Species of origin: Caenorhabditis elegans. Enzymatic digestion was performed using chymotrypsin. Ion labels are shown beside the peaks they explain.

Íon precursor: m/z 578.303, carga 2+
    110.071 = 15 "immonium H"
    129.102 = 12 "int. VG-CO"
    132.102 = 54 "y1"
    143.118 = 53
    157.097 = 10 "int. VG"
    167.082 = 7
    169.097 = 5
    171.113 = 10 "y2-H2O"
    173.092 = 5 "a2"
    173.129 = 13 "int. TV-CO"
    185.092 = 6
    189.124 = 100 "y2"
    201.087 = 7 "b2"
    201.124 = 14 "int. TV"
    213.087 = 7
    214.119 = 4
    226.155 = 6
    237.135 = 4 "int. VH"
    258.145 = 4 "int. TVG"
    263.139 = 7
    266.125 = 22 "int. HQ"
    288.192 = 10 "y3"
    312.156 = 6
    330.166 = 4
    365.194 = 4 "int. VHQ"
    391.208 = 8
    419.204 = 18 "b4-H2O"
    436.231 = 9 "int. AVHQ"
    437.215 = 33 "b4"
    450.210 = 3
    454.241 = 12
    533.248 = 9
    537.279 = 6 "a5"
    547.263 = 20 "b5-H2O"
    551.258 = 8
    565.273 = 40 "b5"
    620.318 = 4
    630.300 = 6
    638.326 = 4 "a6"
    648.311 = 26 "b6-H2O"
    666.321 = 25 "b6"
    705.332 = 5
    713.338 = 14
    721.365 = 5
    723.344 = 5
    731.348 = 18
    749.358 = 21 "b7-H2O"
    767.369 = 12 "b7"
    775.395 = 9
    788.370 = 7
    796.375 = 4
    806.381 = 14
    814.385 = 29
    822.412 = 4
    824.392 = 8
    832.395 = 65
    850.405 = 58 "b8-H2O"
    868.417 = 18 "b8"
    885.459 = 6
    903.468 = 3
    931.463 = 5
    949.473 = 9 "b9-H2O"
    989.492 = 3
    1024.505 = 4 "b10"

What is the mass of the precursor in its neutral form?
1154.591 Da, calculated as (m/z − 1.00728) × 2.

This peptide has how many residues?
Its length is 11 residues.

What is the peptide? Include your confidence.
EAVHQTTTVGL
Match confidence: 99%

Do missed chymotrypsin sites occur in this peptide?
No missed cleavages.

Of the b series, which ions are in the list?
b2, b4, b5, b6, b7, b8 and b10.

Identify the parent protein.
Succinate--CoA ligase [ADP/GDP-forming] subunit alpha, mitochondrial (sucl-2, O02642), residues 187 to 197.

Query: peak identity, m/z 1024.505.
m/z: 1024.505 | Ion: b10 | Description: the first 10 residues (EAVHQTTTVG), charge 1+